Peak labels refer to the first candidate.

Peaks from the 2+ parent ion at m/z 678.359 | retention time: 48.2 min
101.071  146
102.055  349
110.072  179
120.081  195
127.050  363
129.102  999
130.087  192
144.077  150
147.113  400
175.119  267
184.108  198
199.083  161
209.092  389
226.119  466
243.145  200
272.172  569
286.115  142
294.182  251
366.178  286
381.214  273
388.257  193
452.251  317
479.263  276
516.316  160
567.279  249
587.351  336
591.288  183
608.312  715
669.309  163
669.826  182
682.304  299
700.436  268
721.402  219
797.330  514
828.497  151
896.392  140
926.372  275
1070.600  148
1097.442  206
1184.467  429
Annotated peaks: 147.113 [y1], 388.257 [y3], 516.316 [y4], 587.351 [y5], 294.182 [y5^2], 700.436 [y6], 828.497 [y7], 1070.600 [y9], 286.115 [b2], 129.102 [y1-H2O], 130.087 [y1-NH3], 144.077 [a1], 101.071 [immonium Q]
ID: [+57.0215]-NNNQQLAQLQK
Probability correct: 75%
Neutral mass: 1354.703 Da

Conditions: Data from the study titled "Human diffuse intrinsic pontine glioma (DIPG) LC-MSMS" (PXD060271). The biological source of the sample is Homo sapiens. Digested with trypsin. Which instrument and fragmentation? Q Exactive HF and HCD.